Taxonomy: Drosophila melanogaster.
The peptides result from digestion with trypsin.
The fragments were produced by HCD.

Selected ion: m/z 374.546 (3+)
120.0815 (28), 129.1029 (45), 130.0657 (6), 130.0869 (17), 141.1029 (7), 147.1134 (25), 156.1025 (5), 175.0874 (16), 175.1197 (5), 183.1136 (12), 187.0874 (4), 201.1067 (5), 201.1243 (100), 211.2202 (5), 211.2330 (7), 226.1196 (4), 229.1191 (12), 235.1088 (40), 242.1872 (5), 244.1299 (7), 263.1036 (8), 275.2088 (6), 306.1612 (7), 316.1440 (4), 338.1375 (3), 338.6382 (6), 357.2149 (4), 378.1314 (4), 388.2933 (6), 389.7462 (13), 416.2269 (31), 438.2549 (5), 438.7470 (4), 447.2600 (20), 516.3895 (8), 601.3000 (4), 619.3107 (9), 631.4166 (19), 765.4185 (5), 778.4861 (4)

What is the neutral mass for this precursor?
In daltons, 1120.616, from (m/z − 1.00728) × 3.

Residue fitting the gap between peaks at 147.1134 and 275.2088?
The match is lysine (K): gap 128.0954, residue mass 128.0950.

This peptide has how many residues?
It has 9 residues.

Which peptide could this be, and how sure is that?
* DLDFDKLKK | near certain

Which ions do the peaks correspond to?
a2 (201.1243), y1-H2O (129.1029), int. DF-CO (235.1088), imm F (120.0815), y1 (147.1134), y7++ (447.2600), y5 (631.4166), y1-NH3 (130.0869), y6++ (389.7462), b2 (229.1191), y4 (516.3895), int. DF (263.1036), int. DK (244.1299), y3 (388.2933), y2 (275.2088), y7-H2O++ (438.2549), int. KL (242.1872), int. DKL (357.2149), y7-NH3++ (438.7470), y6 (778.4861), int. DFD (378.1314)

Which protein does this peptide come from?
Pyruvate carboxylase (Pcb, Q0E9E2), residues 1003 to 1011; the same sequence is also encoded elsewhere (other genes: 1).

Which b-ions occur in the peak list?
b2.